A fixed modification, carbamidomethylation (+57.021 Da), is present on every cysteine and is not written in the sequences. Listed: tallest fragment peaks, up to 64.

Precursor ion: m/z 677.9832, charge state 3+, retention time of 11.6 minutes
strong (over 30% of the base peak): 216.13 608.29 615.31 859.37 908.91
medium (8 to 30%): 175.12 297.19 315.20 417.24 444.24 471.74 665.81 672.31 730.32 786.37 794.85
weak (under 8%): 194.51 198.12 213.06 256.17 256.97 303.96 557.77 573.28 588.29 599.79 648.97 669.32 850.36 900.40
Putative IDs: {"SKVEEEDTGDRPGASGAGNR": 0.99}
Molecular formula: C79H130N28O35; Calculated mass: 2030.9253 Da; Share of listed intensity explained: 71%; Bond coverage: 12 of 19; Protein match: EH domain binding protein 1-like 1 (Ehbp1l1, E9QP49); Protein positions: 376-395; Organism: Mus musculus; Precursor neutral mass: 2030.928 Da
Labelled peaks: [(175.12, "y1"), (786.37, "y9"), (471.74, "y10^2"), (557.77, "y12^2"), (608.29, "y13^2"), (665.81, "y14^2"), (730.32, "y15^2"), (794.85, "y16^2"), (859.37, "y17^2"), (908.91, "y18^2"), (648.97, "y19^3"), (216.13, "b2"), (315.20, "b3"), (444.24, "b4"), (573.28, "b5"), (672.31, "b12^2"), (599.79, "y13-NH3^2"), (850.36, "y17-H2O^2"), (198.12, "b2-H2O"), (297.19, "b3-H2O"), (900.40, "b8-H2O")]

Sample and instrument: Source species: Mus musculus. The proteins were cleaved with trypsin. Acquired on Q Exactive HF with HCD.